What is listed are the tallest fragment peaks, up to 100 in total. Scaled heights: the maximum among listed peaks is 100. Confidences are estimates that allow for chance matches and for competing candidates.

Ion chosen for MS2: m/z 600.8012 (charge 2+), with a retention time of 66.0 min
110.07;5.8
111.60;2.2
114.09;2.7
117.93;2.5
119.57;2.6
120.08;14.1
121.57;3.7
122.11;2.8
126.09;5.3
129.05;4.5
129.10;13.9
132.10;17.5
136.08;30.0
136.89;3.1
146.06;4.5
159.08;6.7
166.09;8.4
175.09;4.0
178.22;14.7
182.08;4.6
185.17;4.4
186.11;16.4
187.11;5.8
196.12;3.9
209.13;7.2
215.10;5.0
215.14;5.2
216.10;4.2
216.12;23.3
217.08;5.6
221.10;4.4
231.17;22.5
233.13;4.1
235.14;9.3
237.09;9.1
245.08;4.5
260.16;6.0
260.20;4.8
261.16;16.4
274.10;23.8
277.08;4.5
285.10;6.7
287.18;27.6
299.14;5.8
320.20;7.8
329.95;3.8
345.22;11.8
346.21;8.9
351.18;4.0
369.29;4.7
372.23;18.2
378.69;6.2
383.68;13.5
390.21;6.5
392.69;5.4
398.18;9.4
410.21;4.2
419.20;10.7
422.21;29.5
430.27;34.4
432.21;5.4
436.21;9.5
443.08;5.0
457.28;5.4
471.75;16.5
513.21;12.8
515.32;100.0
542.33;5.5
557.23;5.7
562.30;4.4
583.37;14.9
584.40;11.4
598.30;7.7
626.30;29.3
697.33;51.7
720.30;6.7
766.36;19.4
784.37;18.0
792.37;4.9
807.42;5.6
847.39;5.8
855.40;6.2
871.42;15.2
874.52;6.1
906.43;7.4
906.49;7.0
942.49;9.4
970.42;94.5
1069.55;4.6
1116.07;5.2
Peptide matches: {"M(ox)HLDIASADVL": "almost certain, 99%"}
Formula: C51H85N13O18S
Precursor mass error: +1.8 ppm
Cleavages seen: 9 of 10
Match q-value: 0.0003
Source protein: Mitogen-activated protein kinase kinase kinase 13 (MAP3K13, O43283)
Location: 405-415
Observed mass: 1199.588 Da
Stretches of unproven order: M1-H2
Ion assignments: imm(H) at 110.07, y1-H2O at 114.09, y1 at 132.10, b2-CH4SO at 221.10, y2 at 231.17, int(SAD) at 274.10, b2 at 285.10, b7-H2O++ at 383.68, b7++ at 392.69, b3 at 398.18, b8-H2O++ at 419.20, b4 at 513.21, b5-CH4SO at 562.30, a5 at 598.30, b5 at 626.30, b6 at 697.33, b7-H2O at 766.36, b7 at 784.37, b8 at 855.40, b9-CH4SO at 906.43, b9 at 970.42

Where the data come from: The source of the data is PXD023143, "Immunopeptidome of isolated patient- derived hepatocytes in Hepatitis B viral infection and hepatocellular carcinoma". Organism: Homo sapiens. HLA-I immunoprecipitation from isolated hepatocytes; peptides eluted with 0.15% TFA, 10 kDa filtered, C18/HLB desalted; nanoLC (50 cm C18, 2 h gradient) on Orbitrap Fusion Lumos, positive mode, DDA with HCD fragmentation. No protease was used to prepare these peptides. Fragmentation was carried out by HCD, with Orbitrap Fusion Lumos as the instrument.